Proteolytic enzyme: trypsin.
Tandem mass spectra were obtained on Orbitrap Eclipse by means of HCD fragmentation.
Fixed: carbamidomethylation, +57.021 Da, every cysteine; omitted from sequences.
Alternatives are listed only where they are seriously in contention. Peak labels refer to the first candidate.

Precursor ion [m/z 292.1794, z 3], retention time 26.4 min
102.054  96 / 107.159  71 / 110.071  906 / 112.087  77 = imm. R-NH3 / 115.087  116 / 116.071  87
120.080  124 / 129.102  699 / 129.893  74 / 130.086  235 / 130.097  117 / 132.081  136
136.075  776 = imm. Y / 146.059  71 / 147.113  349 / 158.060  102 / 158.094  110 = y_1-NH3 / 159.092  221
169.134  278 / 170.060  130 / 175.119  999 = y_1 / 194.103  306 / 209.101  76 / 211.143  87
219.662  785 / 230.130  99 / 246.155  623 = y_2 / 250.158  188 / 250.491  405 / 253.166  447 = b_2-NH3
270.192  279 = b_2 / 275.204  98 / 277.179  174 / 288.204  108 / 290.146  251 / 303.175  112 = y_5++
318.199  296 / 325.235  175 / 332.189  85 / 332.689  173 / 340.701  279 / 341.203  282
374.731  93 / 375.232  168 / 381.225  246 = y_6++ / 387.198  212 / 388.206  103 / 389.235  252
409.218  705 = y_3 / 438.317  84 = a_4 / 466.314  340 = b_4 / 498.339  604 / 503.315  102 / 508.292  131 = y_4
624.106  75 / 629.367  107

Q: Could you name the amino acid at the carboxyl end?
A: R, that is, arginine.

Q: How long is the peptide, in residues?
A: 7 residues.

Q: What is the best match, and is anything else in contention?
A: LRPVYAR (99%)

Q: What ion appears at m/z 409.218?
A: Peak at m/z 409.218, assigned y_3: the last 3 residues (YAR), charge 1+.

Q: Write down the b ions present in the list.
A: b2 and b4.

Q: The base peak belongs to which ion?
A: m/z 175.119 is identified as y_1, representing the last residue (R), charge 1+.